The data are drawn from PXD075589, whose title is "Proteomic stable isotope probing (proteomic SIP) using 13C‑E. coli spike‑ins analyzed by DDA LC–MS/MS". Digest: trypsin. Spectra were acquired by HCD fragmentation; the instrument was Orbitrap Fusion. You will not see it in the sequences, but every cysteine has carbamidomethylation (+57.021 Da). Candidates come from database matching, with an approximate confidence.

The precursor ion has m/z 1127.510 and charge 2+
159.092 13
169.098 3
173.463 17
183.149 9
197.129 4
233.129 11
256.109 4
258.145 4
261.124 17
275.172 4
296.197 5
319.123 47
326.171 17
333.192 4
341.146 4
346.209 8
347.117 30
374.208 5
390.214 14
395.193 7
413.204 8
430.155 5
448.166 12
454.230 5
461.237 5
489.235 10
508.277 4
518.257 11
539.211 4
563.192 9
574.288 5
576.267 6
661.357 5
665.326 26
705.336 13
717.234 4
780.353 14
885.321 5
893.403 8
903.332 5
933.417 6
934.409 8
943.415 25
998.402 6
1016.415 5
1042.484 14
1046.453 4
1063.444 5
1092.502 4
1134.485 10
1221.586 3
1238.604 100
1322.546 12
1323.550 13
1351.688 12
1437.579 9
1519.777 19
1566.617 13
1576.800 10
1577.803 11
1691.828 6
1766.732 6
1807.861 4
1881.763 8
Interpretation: CWTDN[Deamidated]GPALPVVYDFGDAQK
Estimated confidence: possible, 50%
Other possibilities: CWTDN[Deamidated]GPAIPVVYDFGDAQK - possible, 50%
The sequence fits with Ile and with Leu.
Measured neutral mass: 2253.005 Da
Marked peaks, taking the likeliest candidate: Imm-W = 159.092 | int(PA) = 169.098 | int(PV) = 197.129 | y2-NH3+ = 258.145 | y2+ = 275.172 | int(PVV) = 296.197 | a2+ = 319.123 | int(N[Deamidated]GPA) = 341.146 | y3+ = 346.209 | b2+ = 347.117 | b3-H2O+ = 430.155 | b3+ = 448.166 | y4+ = 461.237 | y5+ = 518.257 | b4+ = 563.192 | int(PVVYD) = 574.288 | y6+ = 665.326 | b6-H2O+ = 717.234 | y7+ = 780.353 | b8-H2O+ = 885.321 | b8+ = 903.332 | y8+ = 943.415 | b9-H2O+ = 998.402 | b9+ = 1016.415 | y9+ = 1042.484 | y11-NH3+ = 1221.586 | y11+ = 1238.604 | y12+ = 1351.688 | y14+ = 1519.777 | y15+ = 1576.800 | y15+ isotope = 1577.803 | y16+ = 1691.828